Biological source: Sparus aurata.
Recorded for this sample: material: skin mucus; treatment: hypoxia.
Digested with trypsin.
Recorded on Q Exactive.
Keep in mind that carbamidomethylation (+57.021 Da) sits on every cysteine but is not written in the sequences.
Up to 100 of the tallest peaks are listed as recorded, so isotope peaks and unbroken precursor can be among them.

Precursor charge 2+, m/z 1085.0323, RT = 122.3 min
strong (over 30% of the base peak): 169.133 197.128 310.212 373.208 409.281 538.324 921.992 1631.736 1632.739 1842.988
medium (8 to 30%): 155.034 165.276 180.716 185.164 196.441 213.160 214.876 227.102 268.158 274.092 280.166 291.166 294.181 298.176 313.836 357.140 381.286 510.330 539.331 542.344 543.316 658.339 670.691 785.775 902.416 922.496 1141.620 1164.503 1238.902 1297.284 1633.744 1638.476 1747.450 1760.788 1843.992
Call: PVLVEPLEQFDDEDGLPEK
Chance of being right: 0.99
Mods: none
Theoretical neutral mass: 2168.0525 Da
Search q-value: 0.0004
Residues the ladder does not order: P1-V2, P6-Q9, F10-D11, D12-E13, G15-L16, P17-K19
Labelled peaks: 169.133 (a2) | 185.164 (int. VL-CO) | 197.128 (b2) | 213.160 (int. VL) | 227.102 (int. EP) | 310.212 (b3) | 373.208 (y3) | 381.286 (a4) | 409.281 (b4) | 510.330 (a5) | 538.324 (b5) | 539.331 (b5 isotope) | 543.316 (y5) | 658.339 (y6) | 902.416 (y8) | 1164.503 (y10) | 1631.736 (y14) | 1632.739 (y14 isotope) | 1633.744 (y14 2nd isotope) | 1760.788 (y15)